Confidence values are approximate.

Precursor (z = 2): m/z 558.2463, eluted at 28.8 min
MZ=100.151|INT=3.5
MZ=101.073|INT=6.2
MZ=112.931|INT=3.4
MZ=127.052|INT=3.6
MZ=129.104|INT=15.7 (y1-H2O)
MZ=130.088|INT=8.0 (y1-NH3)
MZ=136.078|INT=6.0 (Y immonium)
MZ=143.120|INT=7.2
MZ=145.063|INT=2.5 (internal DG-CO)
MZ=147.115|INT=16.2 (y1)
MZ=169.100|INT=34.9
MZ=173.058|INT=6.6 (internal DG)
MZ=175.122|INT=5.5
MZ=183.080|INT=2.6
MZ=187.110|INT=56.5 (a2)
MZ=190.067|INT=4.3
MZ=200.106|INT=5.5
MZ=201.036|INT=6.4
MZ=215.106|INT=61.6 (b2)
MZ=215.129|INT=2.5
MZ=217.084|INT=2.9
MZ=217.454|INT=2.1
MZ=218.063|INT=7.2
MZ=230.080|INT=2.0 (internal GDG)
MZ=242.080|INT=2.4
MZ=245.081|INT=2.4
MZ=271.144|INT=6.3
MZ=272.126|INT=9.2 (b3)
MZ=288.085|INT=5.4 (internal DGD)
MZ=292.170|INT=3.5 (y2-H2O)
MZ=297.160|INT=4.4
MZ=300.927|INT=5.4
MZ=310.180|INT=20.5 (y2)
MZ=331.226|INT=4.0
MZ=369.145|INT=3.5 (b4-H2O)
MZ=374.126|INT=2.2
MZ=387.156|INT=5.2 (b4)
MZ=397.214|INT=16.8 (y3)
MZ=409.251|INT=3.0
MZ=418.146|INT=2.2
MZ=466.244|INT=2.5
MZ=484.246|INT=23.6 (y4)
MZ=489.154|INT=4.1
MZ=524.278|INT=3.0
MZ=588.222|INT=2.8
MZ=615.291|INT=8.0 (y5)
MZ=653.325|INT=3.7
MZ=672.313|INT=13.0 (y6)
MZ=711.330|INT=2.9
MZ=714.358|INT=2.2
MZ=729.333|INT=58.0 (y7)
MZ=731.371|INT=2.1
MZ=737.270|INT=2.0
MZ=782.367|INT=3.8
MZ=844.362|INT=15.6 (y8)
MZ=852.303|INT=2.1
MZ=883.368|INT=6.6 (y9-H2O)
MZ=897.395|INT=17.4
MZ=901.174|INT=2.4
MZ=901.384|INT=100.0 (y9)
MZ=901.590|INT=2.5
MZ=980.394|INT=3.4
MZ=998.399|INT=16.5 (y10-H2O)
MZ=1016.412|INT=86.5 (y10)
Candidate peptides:
1. VDGDGGMSSYK, 0.99
Modified residues: none
Formula: C45H70N12O19S
Calculated monoisotopic mass: 1114.4601 Da
Mass error: +16.1 ppm
Backbone bonds with an ion: 10 of 10
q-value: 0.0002
Neutral mass: 1114.478 Da
Stretches of unproven order: none

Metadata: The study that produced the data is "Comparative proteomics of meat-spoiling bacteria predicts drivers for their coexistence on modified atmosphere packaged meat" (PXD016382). Sample details: material: bacterial cells; medium: meat simulation medium; time: exponential growth phase. Proteins were cut into peptides with trypsin. Instrument: Q Exactive HF-X; fragmentation: HCD.